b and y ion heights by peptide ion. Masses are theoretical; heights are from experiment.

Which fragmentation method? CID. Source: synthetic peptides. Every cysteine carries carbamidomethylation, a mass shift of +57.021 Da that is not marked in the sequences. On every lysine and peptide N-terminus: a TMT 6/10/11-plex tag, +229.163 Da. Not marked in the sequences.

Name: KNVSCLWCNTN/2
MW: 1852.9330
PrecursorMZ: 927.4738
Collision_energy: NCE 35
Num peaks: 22
348.151 2 y3+
508.182 5 y4+
524.305 10 b5++
580.847 32 b6++
587.428 12 b1+
673.886 45 b7++
694.261 5 y5+
701.471 9 b2+
753.902 56 b8++
800.539 20 b3+
807.345 2 y6+
810.923 100 b9++
861.447 90 b10++
887.571 23 b4+
967.376 2 y7+
1047.602 12 b5+
1054.408 2 y8+
1160.686 43 b6+
1267.519 2 y10+
1346.766 40 b7+
1506.796 6 b8+
1620.839 2 b9+

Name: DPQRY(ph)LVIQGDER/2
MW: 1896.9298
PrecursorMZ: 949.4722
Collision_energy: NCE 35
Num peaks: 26
304.162 21 y2+
345.197 29 b1+
476.210 3 y4+
570.308 1 b3+
586.771 3 y9++
604.269 8 y5+
664.822 1 y10++
711.871 2 b9++
717.353 10 y6+
726.410 1 b4+
728.851 100 y11++
777.377 67 y12++
797.895 2 b11++
816.421 4 y7+
862.416 3 b12++
929.505 2 y8+
1082.523 3 b6+
1172.535 2 y9+
1181.592 7 b7+
1294.676 8 b8+
1422.734 3 b9+
1456.694 17 y11+
1479.756 1 b10+
1553.747 25 y12+
1594.783 23 b11+
1723.825 3 b12+

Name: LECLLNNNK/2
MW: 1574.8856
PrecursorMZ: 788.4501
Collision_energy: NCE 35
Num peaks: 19
343.254 29 b1+
359.706 3 y4++
376.276 30 y1+
472.297 71 b2+
472.790 12 y6++
490.319 32 y2+
604.362 64 y3+
617.327 1 y8++
632.328 62 b3+
718.405 100 y4+
745.412 90 b4+
831.489 69 y5+
858.496 81 b5+
944.573 40 y6+
972.539 49 b6+
1086.582 26 b7+
1104.603 82 y7+
1200.624 28 b8+
1233.646 74 y8+

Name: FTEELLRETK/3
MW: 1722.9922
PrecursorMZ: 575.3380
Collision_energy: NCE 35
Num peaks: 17
188.642 1 y1++
376.276 15 y1+
377.239 10 b1+
381.737 5 y4++
438.279 5 y5++
477.323 27 y2+
478.286 10 b2+
494.821 100 y6++
559.824 82 b7++
606.366 33 y3+
607.329 37 b3+
624.345 11 b8++
674.869 17 b9++
736.371 45 b4+
762.467 5 y4+
849.456 23 b5+
962.540 8 b6+

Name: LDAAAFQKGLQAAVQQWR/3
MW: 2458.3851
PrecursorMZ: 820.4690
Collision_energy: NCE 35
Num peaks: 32
343.254 9 b1+
361.198 3 y2+
458.281 41 b2+
489.257 5 y3+
529.318 8 b3+
600.355 20 b4+
617.315 12 y4+
652.392 20 b8++
671.393 20 b5+
680.903 24 b9++
716.384 11 y5+
737.445 26 b10++
757.444 16 y11++
787.421 23 y6+
801.474 38 b11++
836.993 31 b12++
858.458 23 y7+
872.512 45 b13++
895.007 20 y13++
922.046 29 b14++
930.526 22 y14++
946.520 9 b7+
966.044 19 y15++
986.517 41 y8+
1001.563 100 y16++
1050.104 26 b16++
1059.076 44 y17++
1099.601 7 y9+
1143.144 19 b17++
1156.622 24 y10+
1513.880 3 y11+
1641.939 1 y12+

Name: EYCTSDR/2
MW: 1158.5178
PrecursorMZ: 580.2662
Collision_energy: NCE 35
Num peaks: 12
175.119 18 y1+
290.146 2 y2+
359.213 18 b1+
377.178 2 y3+
478.226 4 y4+
522.276 14 b2+
638.256 6 y5+
682.307 17 b3+
783.354 17 b4+
801.320 26 y6+
870.386 16 b5+
985.413 100 b6+

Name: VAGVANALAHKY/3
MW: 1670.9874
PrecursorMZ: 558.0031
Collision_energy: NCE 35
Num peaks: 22
329.239 6 b1+
338.703 69 y3++
374.221 20 y4++
400.276 4 b2+
430.763 16 y5++
457.297 29 b3+
466.282 10 y6++
523.303 8 y7++
539.339 100 y2+
567.335 24 b10++
627.403 24 b5+
636.867 4 y10++
672.385 8 y11++
676.398 90 y3+
741.446 27 b6+
745.964 2 b11++
747.435 63 y4+
812.483 61 b7+
860.519 10 y5+
925.567 18 b8+
931.556 2 y6+
996.604 37 b9+

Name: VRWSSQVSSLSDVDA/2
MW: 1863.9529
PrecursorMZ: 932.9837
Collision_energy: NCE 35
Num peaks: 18
485.340 1 b2+
536.809 1 b7++
580.325 3 b8++
623.841 4 b9++
671.419 4 b3+
680.383 4 b10++
723.899 6 b11++
758.451 3 b4+
781.412 100 b12++
830.946 13 b13++
845.483 1 b5+
888.460 50 b14++
892.426 3 y9+
973.542 3 b6+
1072.610 6 b7+
1159.642 3 b8+
1246.674 2 b9+
1359.758 3 b10+